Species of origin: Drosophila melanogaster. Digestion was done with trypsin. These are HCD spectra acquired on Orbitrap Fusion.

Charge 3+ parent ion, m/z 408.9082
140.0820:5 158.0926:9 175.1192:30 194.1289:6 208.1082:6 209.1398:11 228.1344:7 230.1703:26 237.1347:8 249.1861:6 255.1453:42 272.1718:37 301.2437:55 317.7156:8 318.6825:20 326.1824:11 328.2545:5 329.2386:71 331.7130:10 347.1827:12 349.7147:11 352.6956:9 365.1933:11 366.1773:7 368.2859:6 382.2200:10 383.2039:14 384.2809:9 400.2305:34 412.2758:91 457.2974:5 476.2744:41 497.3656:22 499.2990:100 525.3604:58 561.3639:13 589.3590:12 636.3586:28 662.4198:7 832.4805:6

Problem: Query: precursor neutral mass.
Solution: Multiplying (m/z − 1.00728) by 3 gives a neutral mass of 1223.703 Da.

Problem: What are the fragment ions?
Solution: y1-NH3 (158.0926), y1 (175.1192), internal HV-CO (209.1398), internal VQ (228.1344), intact tag (230.1703), internal HV (237.1347), y2-NH3 (255.1453), y2 (272.1718), a1 (301.2437), y5(2+) (318.6825), b1 (329.2386), internal HVQ (365.1933), y3-H2O (382.2200), y3-NH3 (383.2039), y3 (400.2305), b2-CH4SO (412.2758), b2 (476.2744), y4 (499.2990), b3-CH4SO (525.3604), a3 (561.3639), b3 (589.3590), y5 (636.3586), b4-CH4SO (662.4198), y7-CH4SO (832.4805)

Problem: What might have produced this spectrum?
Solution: {"(tmt)-VM(ox)IHVQPR": "near certain, 99%"}

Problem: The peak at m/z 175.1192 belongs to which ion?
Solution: Assignment for m/z 175.1192: y1, i.e. the last residue (R), charge 1+.